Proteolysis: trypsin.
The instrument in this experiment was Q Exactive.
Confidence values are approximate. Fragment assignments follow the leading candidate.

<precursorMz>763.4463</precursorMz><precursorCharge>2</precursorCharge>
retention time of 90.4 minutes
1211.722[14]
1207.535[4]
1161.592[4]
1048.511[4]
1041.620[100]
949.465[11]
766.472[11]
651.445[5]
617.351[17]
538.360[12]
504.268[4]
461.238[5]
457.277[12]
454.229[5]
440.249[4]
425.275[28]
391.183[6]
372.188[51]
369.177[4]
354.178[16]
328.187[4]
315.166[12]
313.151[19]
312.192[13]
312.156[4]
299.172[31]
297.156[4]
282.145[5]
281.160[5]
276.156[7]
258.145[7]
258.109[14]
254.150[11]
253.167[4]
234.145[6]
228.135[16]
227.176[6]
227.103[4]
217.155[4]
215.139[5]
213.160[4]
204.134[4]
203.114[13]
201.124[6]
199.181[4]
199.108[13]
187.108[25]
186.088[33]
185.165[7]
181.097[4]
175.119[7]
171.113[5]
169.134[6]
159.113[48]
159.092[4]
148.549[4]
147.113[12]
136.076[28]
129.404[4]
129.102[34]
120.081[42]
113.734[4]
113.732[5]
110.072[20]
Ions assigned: 147.11 -> y1+, 276.16 -> y2+, 391.18 -> y3+, 504.27 -> y4+, 617.35 -> y5+, 1041.62 -> y9+, 1211.72 -> y11+, 187.11 -> b2+, 315.17 -> b3+, 372.19 -> b4+, 129.10 -> y1-H2O+, 258.15 -> y2-H2O+, 297.16 -> b3-H2O+, 354.18 -> b4-H2O+, 159.11 -> a2+, 299.17 -> QGI internal, 312.19 -> IPT internal, 425.28 -> IPTL internal, 538.36 -> PTLIL internal, 651.45 -> PTLILL internal
Peptide matches:
#1 SVQGIPTLILLDEK, 0.99
Molecular formula: C69H120N16O22
Monoisotopic mass: 1524.8763 Da
Precursor mass error: +1.1 ppm
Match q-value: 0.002
Specificity: one end was not made by the enzyme